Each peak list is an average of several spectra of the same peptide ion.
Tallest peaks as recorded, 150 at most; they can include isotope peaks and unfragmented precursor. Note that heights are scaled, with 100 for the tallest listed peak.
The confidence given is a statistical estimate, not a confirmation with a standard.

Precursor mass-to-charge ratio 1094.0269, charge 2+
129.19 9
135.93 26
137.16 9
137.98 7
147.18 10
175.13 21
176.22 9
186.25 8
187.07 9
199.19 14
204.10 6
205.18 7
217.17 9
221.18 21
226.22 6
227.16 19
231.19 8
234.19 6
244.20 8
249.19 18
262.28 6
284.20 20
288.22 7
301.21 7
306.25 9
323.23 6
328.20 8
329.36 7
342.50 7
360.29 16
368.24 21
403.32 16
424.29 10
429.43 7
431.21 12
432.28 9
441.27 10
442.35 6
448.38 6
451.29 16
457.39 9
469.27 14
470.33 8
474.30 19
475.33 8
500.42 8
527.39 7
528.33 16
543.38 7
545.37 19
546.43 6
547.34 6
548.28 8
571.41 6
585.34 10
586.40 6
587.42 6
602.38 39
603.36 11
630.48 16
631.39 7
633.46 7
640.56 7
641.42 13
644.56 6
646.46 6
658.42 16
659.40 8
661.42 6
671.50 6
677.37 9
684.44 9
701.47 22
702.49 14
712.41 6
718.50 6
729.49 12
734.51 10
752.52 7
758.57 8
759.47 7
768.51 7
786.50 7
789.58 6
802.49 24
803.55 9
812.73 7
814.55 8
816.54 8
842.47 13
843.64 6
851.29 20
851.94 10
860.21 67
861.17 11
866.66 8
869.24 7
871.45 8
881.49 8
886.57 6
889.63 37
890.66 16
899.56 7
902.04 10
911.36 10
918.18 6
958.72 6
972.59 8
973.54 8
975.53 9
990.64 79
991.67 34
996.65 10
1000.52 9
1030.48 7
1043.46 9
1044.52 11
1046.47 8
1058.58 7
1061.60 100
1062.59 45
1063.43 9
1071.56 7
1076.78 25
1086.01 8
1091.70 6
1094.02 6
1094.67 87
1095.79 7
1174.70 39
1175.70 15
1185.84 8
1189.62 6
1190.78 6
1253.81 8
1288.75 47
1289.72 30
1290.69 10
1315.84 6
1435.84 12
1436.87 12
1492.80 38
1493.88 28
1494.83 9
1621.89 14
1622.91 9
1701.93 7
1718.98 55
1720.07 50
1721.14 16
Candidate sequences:
1) YGFTPEGFNLATSTVQNGQR [very high]
Chemical formula: C96H143N27O32; Calculated mass: 2186.0392 Da; Explained intensity: 51%; Bond coverage: 17 of 19
Peak annotations:
- 1061.60: y10
- 990.64: y9
- 860.21: y16++
- 1718.98: y16
- 1720.07: y16 13C
- 1288.75: y12
- 1062.59: y10 13C
- 1174.70: y11
- 602.38: y5
- 1492.80: y14
- 889.63: y8
- 991.67: y9 13C
- 1289.72: y12 13C
- 1493.88: y14 13C
- 802.49: y7
- 701.47: y6
- 221.18: b2
- 368.24: b3
- 175.13: y1
- 474.30: y4
- 451.29: b4-H2O
- 890.66: y8 13C
- 360.29: y3
- 1175.70: y11 13C
- 1621.89: y15
- 469.27: b4
- 1436.87: y13 13C
- 1435.84: y13
- 603.36: y5 13C
- 585.34: y5-NH3
- 441.27: a4
- 677.37: b6-H2O
- 684.44: y6-NH3
- 1622.91: y15 13C
- 803.55: y7 13C
- 973.54: y9-NH3
- 871.45: a8
- 881.49: b8-H2O
- 548.28: b5-H2O
- 475.33: y4 13C
- 972.59: y9-H2O
- 899.56: b8
- 1701.93: y16-NH3
- 752.52: b7
- 718.50: y13++

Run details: Organism: Zea mays. Fragmentation by HCD. Fragment masses are of low resolution, good to about 0.5 m/z.